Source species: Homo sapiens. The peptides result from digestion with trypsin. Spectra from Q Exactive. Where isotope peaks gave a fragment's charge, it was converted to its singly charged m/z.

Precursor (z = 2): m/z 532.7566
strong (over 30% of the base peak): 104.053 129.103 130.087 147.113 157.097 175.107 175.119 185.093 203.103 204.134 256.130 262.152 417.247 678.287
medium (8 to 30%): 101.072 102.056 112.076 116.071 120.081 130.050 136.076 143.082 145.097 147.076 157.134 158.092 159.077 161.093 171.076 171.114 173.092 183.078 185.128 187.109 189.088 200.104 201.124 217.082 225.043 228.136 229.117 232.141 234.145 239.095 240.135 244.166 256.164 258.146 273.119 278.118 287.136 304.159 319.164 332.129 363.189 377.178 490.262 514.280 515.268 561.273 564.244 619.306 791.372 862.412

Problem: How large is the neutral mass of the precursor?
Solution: 1063.499 Da, found by subtracting 1.00728 from the m/z and multiplying the difference by 2.

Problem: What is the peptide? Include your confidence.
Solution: TTALNNMDGK
How sure: 99%

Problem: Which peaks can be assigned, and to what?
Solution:
- y1, 147.11
- y2, 204.13
- y3, 319.16
- y5, 564.24
- y6, 678.29
- y7, 791.37
- y8, 862.41
- b2, 203.10
- y1-H2O, 129.10
- y1-NH3, 130.09
- y2-NH3, 187.11
- b2-H2O, 185.09
- b3-H2O, 256.13
- a2, 175.11
- imm. M, 104.05

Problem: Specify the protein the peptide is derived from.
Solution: Lysine-specific demethylase RSBN1L (RSBN1L, Q6PCB5), residues 775 to 784.

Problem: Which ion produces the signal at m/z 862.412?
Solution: m/z 862.412 is labelled y8, which refers to the last 8 residues (ALNNMDGK), charge 1+.